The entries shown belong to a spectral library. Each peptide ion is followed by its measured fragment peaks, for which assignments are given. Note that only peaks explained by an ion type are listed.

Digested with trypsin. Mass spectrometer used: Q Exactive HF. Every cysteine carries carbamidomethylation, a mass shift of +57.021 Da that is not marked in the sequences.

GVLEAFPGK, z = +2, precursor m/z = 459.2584
(147.112 m/z, 4) (y1)
(157.097 m/z, 21) (b2)
(204.134 m/z, 9) (y2)
(215.138 m/z, 15) (int. LE-28)
(243.133 m/z, 17) (int. LE)
(270.181 m/z, 4) (b3)
(283.175 m/z, 6) (y3-18)
(301.186 m/z, 100) (y3)
(314.170 m/z, 8) (int. LEA)
(381.212 m/z, 3) (y7^2)
(448.255 m/z, 14) (y4)
(519.291 m/z, 31) (y5)
(630.325 m/z, 6) (y6-18)
(648.334 m/z, 29) (y6)
(761.417 m/z, 30) (y7)
Posterior probability: 99%